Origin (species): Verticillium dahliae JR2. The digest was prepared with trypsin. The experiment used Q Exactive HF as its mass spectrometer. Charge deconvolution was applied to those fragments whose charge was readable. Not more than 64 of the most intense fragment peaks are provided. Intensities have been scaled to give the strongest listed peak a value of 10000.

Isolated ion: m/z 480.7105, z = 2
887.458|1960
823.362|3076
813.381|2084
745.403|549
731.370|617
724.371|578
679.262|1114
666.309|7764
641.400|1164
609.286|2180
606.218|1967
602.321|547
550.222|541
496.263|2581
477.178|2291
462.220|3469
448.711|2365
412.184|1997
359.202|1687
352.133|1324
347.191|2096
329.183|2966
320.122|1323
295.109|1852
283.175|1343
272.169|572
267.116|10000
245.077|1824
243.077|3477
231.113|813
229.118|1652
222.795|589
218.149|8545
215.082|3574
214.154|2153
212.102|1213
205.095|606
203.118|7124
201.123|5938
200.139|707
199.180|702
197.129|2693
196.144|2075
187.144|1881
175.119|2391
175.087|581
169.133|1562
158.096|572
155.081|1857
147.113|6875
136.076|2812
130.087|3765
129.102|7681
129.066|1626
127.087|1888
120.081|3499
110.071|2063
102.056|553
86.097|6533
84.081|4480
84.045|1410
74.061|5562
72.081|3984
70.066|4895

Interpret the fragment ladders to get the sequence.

The precursor's neutral mass is 959.406 Da, given m/z 480.7105 and charge 2+.

The y-ion series, read from the C-terminus, with a start of 19.018 (water plus a proton):
y1 147.113: +128.095 = K
y2 218.149: +71.036 = A
y3 347.191: +129.042 = E
y4 462.220: +115.029 = D
y5 609.286: +147.066 = F
y6 666.309: +57.023 = G
y7 813.381: +147.072 = F
What remains between the final y ion and the whole peptide (MH+)? 147.03 = M(+15.99)

The b series goes from the N-terminus, and its starting value is a proton (1.007):
b2 295.109: +294.102 = a gap, perhaps F + M(+15.99), or M + Y
b3 352.133: +57.024 = G

The peptide assignment is M[Oxidation]FGFDEAK, for which the calculated mass is 959.406 Da.

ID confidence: 0.99
Fragment assignments: y1 (147.113), y2 (218.149), y3 (347.191), y4 (462.220), y5 (609.286), y6 (666.309), y7 (813.381), b2 (295.109), b3 (352.133), y1-H2O (129.102), y1-NH3 (130.087), y2-H2O (200.139), y2-NH3 (201.123), y3-H2O (329.183), b2-CH4SO (231.113), a2 (267.116), p-CH4SO++ (448.711), internal GFD (320.122), imm(E-H2O) (84.045), imm(K-NH3) (84.081), imm(E) (102.056), imm(F) (120.081)